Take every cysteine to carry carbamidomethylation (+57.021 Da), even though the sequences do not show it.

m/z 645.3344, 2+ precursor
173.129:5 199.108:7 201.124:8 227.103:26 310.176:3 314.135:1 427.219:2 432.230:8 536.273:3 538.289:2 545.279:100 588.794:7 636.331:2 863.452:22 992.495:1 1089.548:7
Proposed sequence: LSPEPIDVEYK [confident]
Mods: none; Elemental formula: C59H92N12O20; Calculated mass: 1288.6551 Da; Precursor mass error: -0.6 ppm; Intensity explained: 100%; Cleavages seen: 6 of 10; Precursor neutral mass: 1288.654 Da; Stretches of unproven order: P5-D7, V8-E9, Y10-K11
Assigned peaks:
173.13: a2
199.11: internal PE-CO
201.12: b2
227.10: internal PE
310.18: y2
314.14: internal SPE
427.22: b4
432.23: y7(2+)
536.27: y9-H2O(2+)
538.29: y4
545.28: y9(2+)
588.79: y10(2+)
636.33: precursor-H2O(2+)
863.45: y7
992.50: y8
1089.55: y9

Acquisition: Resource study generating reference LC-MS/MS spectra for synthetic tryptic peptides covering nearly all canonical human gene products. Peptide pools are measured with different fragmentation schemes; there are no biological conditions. Sample details: run type: standard. Ion dissociation was performed by HCD. No biological sample was used; the peptides were synthesised.